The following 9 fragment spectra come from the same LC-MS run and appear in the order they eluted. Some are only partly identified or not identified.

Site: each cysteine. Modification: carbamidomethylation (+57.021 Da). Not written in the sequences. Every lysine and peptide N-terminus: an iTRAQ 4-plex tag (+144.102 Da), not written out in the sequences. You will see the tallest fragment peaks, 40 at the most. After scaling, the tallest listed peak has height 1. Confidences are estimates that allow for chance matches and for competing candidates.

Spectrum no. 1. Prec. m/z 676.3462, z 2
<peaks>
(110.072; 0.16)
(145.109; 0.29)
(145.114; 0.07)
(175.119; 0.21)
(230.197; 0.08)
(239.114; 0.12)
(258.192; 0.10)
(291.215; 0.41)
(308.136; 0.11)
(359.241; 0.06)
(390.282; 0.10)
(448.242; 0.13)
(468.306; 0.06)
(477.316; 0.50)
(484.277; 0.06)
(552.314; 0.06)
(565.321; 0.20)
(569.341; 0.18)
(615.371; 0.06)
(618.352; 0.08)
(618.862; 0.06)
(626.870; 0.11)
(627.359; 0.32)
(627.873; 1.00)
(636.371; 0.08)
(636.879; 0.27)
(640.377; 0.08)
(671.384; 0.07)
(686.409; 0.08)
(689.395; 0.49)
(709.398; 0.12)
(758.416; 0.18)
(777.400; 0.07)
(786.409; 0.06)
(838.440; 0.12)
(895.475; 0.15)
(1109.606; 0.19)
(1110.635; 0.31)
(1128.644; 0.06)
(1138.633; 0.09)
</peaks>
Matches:
#1 ITHS(ph)PDSVK	0.99
Modifications: phosphorylation on S4 | Explained intensity: 50% | Bonds covered: 6 of 8 | Measured neutral mass: 1350.678 Da
Fragment matches:
291.215  y1+
390.282  y2+
477.316  y3+
689.395  y5+
258.192  b1+
359.241  b2+
671.384  y5-H2O+
758.416  y6-H3PO4+
895.475  y7-H3PO4+
448.242  y7-H3PO4++
565.321  b4-H3PO4+
777.400  b6-H3PO4+
230.197  a1+
468.306  a3+
627.359  parent-H3PO4++
239.114  int(TH)
110.072  imm. H
145.109  intact tag

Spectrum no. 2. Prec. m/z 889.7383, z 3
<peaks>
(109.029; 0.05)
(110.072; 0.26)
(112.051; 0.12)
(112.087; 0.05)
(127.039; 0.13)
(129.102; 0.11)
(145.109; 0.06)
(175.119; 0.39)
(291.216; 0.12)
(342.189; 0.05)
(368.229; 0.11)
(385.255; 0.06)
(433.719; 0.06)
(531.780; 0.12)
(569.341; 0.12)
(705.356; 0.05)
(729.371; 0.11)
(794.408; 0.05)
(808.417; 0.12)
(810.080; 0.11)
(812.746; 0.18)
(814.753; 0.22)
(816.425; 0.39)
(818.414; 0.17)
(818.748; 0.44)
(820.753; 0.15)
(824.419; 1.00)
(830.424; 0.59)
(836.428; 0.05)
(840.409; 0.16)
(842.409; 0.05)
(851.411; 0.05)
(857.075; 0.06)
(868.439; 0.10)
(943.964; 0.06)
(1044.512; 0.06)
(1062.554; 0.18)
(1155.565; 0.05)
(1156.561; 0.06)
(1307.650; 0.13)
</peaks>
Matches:
#1 GAS(ph)SREGS(ph)PARSGTPVHCPSPIR	0.70
#2 GASS(ph)REGS(ph)PARSGTPVHCPSPIR	0.15
Measured neutral mass: 2666.193 Da
Fragment matches (best match):
175.119  y1+
385.255  y3+
569.341  y5+
729.371  y6+
433.719  y7++
1062.554  y9+
531.780  y9++
1307.650  y12+
816.425  y15++
368.229  y3-NH3+
943.964  y18-H3PO4++
342.189  b3-H3PO4+
857.075  parent-H3PO4+++
110.072  imm. H
112.087  imm. R-NH3
145.109  intact tag

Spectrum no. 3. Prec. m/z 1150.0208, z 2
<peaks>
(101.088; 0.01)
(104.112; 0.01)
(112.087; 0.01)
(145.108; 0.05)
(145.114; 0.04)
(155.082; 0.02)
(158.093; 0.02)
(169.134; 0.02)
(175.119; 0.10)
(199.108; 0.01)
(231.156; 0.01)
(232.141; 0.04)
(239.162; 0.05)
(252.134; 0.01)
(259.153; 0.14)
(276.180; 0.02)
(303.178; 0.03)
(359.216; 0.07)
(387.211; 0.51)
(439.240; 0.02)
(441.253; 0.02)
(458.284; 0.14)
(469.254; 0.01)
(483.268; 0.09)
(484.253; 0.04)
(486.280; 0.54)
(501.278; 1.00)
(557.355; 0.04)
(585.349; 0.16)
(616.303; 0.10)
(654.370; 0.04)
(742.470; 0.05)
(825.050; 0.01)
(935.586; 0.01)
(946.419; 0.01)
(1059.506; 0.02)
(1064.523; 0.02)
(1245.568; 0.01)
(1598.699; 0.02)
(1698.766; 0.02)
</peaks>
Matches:
#1 NQVVS(ph)STNGELNTDDPTAGR	0.60
#2 NQVVSS(ph)TNGELNTDDPTAGR	0.25
#3 NQVVSST(ph)NGELNTDDPTAGR	0.10
Measured neutral mass: 2298.027 Da
Fragment matches (best match):
175.119  y1+
232.141  y2+
303.178  y3+
501.278  y5+
616.303  y6+
946.419  y9+
1059.506  y10+
1245.568  y12+
259.153  b1+
387.211  b2+
486.280  b3+
585.349  b4+
158.093  y1-NH3+
483.268  y5-H2O+
484.253  y5-NH3+
469.254  b3-NH3+
654.370  b5-H3PO4+
231.156  a1+
359.216  a2+
458.284  a3+
557.355  a4+
199.108  int(PT)
112.087  imm. R-NH3
145.108  intact tag

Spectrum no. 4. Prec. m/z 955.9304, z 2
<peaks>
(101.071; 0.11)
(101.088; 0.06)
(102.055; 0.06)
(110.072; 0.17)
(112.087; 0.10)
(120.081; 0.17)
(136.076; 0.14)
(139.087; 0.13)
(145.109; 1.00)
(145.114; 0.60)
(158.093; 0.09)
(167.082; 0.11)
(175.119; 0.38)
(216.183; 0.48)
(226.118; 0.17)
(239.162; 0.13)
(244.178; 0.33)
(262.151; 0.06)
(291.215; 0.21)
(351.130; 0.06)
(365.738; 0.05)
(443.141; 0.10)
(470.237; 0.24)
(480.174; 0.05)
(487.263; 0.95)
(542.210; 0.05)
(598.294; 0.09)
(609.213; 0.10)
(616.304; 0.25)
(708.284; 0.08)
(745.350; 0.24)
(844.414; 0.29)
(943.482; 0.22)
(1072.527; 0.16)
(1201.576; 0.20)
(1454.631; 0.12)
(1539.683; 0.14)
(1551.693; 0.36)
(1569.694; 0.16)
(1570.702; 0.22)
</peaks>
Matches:
#1 VPSS(ph)DEEVVEEPQSR	0.60
#2 VPS(ph)SDEEVVEEPQSR	0.40
Measured neutral mass: 1909.846 Da
Fragment matches (best match):
175.119  y1+
262.151  y2+
487.263  y4+
616.304  y5+
745.350  y6+
844.414  y7+
943.482  y8+
1072.527  y9+
1201.576  y10+
244.178  b1+
158.093  y1-NH3+
470.237  y4-NH3+
598.294  y5-H2O+
1569.694  y14-H3PO4+
216.183  a1+
226.118  int(PQ)
101.071  imm. Q
102.055  imm. E
112.087  imm. R-NH3
145.109  intact tag
1570.702  y14-H3PO4+ M+1

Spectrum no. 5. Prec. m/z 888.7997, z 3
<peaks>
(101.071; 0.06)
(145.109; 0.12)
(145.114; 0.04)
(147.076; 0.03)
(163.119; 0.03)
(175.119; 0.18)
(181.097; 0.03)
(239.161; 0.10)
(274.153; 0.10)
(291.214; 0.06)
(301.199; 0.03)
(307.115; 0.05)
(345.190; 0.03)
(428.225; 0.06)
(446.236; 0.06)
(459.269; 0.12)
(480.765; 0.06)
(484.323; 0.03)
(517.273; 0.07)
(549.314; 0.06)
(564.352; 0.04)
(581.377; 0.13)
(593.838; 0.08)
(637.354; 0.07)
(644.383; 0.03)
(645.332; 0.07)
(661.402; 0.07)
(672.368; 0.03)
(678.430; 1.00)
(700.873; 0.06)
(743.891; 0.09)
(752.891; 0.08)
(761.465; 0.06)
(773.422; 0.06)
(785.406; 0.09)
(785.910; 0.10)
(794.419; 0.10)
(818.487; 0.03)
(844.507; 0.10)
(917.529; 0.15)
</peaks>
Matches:
#1 EATAQKPTASSGSTVTT(ph)PPPLVR	0.40
#2 EATAQKPTASSGS(ph)TVTTPPPLVR	0.25
#3 EATAQKPTASS(ph)GSTVTTPPPLVR	0.20
#4 EATAQKPTASSGST(ph)VTTPPPLVR	0.05
Measured neutral mass: 2663.377 Da
Fragment matches (best match):
175.119  y1+
484.323  y4+
581.377  y5+
678.430  y6+
274.153  b1+
345.190  b2+
446.236  b3+
517.273  b4+
645.332  b5+
917.529  b6+
459.269  b6++
593.838  b9++
637.354  b10++
752.891  b13++
564.352  y5-NH3+
661.402  y6-NH3+
761.465  y7-H3PO4+
428.225  b3-H2O+
549.314  b8-H2O++
700.873  b12-NH3++
743.891  b13-H2O++
794.419  b14-H2O++
101.071  imm. Q
145.109  intact tag

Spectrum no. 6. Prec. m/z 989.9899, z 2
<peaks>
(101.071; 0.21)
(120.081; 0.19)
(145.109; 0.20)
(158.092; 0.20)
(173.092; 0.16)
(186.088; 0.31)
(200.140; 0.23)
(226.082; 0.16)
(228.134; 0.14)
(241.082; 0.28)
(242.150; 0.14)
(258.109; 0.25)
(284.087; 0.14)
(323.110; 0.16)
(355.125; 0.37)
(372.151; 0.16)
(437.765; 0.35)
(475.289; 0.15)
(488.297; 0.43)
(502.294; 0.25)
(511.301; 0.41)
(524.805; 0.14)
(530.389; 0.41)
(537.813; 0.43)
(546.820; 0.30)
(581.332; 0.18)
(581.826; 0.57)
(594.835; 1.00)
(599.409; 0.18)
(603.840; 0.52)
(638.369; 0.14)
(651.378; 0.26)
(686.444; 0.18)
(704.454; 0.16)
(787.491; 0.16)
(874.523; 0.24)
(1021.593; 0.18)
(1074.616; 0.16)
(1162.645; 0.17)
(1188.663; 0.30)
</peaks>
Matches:
#1 LKSST(ph)SFANIQENAT	0.45
#2 LKSSTS(ph)FANIQENAT	0.30
#3 LKS(ph)STSFANIQENAT	0.15
#4 LKSS(ph)TSFANIQENAT	0.05
Measured neutral mass: 1977.965 Da
Fragment matches (best match):
530.389  b2+
704.454  b4+
173.092  y2-H2O+
599.409  b3-H2O+
686.444  b4-H2O+
787.491  b5-H3PO4+
874.523  b6-H3PO4+
1021.593  b7-H3PO4+
511.301  b7-H3PO4++
546.820  b8-H3PO4++
603.840  b9-H3PO4++
372.151  int(QEN)
101.071  imm. Q
120.081  imm. F
145.109  intact tag

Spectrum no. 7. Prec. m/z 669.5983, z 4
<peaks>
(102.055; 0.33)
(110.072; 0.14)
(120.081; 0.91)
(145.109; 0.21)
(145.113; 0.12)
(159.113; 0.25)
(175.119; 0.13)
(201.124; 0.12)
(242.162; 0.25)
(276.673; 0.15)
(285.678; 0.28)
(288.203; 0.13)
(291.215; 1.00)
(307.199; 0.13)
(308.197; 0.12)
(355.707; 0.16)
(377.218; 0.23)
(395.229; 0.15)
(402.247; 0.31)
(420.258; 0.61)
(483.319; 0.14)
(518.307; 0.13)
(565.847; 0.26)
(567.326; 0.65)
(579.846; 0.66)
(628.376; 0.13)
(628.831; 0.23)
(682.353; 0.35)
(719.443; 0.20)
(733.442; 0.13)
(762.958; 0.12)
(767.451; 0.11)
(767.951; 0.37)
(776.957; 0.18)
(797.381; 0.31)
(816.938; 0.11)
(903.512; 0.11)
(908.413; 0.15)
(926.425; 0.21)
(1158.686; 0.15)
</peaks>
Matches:
#1 RLS(ph)SASTGKPPLSVEDDFEK	0.85
#2 RLSS(ph)ASTGKPPLSVEDDFEK	0.10
Modifications: phosphorylation on S3 | Explained intensity: 75% | Bonds covered: 7 of 19 | Measured neutral mass: 2674.364 Da
Fragment matches (best match):
291.215  y1+
420.258  y2+
567.326  y3+
682.353  y4+
797.381  y5+
926.425  y6+
628.831  b9++
402.247  y2-H2O+
908.413  y6-H2O+
483.319  b3-H3PO4+
242.162  b3-H3PO4++
285.678  b4-H3PO4++
1158.686  b9-H3PO4+
579.846  b9-H3PO4++
628.376  b10-H3PO4++
733.442  b12-H3PO4++
776.957  b13-H3PO4++
816.938  b13-H2O++
201.124  int(LS)
308.197  int(PPL)
395.229  int(PPLS)
518.307  int(STGK)
102.055  imm. E
120.081  imm. F
145.109  intact tag

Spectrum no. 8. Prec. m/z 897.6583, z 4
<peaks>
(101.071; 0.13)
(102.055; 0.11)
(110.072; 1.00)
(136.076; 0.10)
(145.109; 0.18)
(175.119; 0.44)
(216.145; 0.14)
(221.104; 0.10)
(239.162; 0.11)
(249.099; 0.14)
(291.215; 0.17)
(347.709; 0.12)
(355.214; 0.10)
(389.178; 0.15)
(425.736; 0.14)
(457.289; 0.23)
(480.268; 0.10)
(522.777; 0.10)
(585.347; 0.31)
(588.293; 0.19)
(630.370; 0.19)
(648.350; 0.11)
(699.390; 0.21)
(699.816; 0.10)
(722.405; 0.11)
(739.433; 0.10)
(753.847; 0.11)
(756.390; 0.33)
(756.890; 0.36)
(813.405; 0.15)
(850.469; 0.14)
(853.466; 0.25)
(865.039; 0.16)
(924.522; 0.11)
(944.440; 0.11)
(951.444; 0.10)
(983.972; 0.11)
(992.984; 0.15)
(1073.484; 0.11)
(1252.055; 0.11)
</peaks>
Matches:
#1 ALQQHQHGYDS(ph)DEEVDSELGTWEHQLRR	0.85
Modifications: phosphorylation on S11 | Explained intensity: 61% | Bonds covered: 10 of 27 | Measured neutral mass: 3586.604 Da
Fragment matches:
175.119  y1+
355.214  y5++
648.350  y10++
756.390  y12++
216.145  b1+
457.289  b3+
585.347  b4+
722.405  b5+
850.469  b6+
425.736  b6++
522.777  b8++
983.972  y16-NH3++
1252.055  y21-H3PO4++
753.847  b12-H3PO4++
101.071  imm. Q
102.055  imm. E
110.072  imm. H
136.076  imm. Y
145.109  intact tag
756.890  y12++ M+1

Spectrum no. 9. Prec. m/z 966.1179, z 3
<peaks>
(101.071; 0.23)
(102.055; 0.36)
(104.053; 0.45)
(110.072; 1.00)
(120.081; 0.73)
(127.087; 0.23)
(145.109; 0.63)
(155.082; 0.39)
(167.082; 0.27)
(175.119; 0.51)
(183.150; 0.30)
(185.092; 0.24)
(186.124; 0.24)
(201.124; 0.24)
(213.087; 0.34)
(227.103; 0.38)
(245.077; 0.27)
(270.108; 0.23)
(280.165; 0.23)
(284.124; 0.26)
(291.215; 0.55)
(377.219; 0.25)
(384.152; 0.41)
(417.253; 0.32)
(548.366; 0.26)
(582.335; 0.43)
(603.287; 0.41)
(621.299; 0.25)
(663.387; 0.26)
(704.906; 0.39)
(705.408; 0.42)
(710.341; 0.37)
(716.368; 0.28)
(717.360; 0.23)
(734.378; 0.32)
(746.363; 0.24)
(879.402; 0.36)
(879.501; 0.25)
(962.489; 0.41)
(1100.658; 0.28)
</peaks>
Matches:
#1 SQSSSLLDMGNMSAS(ph)DLDVADRTK	0.45
#2 SQSSSLLDMGNMS(ph)ASDLDVADRTK	0.40
Measured neutral mass: 2895.332 Da
Fragment matches (best match):
291.215  y1+
548.366  y3+
663.387  y4+
417.253  y6++
621.299  b5+
734.378  b6+
962.489  b8+
603.287  b5-H2O+
716.368  b6-H2O+
717.360  b6-NH3+
101.071  imm. Q
104.053  imm. M
145.109  intact tag

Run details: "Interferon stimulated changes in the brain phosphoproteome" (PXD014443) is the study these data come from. The specimen is from Mus musculus. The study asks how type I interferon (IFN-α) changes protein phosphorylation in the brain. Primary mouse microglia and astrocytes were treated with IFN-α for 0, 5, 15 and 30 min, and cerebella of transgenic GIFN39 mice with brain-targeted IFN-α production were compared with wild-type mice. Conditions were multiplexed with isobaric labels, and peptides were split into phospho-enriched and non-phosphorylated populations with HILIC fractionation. Sample details: material: primary astrocytes; extract: singly phosphorylated peptides; fraction: 2. The protease here was trypsin. Data were collected on Q Exactive.